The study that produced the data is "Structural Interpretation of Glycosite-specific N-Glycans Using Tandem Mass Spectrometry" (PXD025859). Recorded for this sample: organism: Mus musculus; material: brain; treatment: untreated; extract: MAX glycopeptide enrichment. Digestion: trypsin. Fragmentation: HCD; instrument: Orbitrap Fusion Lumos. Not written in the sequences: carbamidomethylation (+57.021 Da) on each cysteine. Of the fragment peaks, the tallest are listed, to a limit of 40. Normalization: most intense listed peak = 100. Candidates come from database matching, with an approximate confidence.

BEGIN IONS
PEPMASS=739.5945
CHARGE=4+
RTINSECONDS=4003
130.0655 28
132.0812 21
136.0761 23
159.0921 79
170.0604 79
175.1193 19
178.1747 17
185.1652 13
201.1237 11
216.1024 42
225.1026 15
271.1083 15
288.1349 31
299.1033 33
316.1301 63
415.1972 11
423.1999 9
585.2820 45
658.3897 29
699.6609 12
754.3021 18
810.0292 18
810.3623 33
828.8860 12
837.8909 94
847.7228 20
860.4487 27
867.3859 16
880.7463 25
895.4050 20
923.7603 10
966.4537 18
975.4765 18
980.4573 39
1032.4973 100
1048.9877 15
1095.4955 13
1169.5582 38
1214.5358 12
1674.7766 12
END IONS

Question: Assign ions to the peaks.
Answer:
| m/z | ion |
|---|---|
| 175.1193 | y1 +R |
| 658.3897 | y5 |
| 860.4487 | y7 +SD |
| 975.4765 | y8 +D |
| 1032.4973 | y9 +G |
| 1169.5582 | y10 +H |
| 585.2820 | y10 2+ |
| 1674.7766 | y15 |
| 837.8909 | y15 2+ |
| 895.4050 | y16 2+ +D |
| 980.4573 | y18 2+ +GI |
| 1048.9877 | y19 2+ +H |
| 699.6609 | y19 3+ |
| 1214.5358 | y22 2+ +SDE |
| 810.0292 | y22 3+ |
| 847.7228 | y23 3+ +I |
| 880.7463 | y24 3+ +V |
| 923.7603 | y25 3+ +E |
| 316.1301 | b2 +WE |
| 415.1972 | b3 +V |
| 828.8860 | y15-H2O 2+ |
| 288.1349 | a2 |
| 201.1237 | IS internal |
| 423.1999 | HGID internal |
| 136.0761 | Imm-Y |
| 159.0921 | Imm-W |
| 810.3623 | y22 3+ M+1 |

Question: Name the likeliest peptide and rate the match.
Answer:
  WEVISDEHGIDPTGSYHGDSDLQLER: 99%

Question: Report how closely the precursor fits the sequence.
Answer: Calc. m/z 739.5902, error +5.8 ppm.

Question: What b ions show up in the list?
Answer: b2 and b3.

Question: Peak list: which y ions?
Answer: y1, y5, y7, y8, y9, y10, y15, y16, y18, y19, y22, y23, y24 and y25.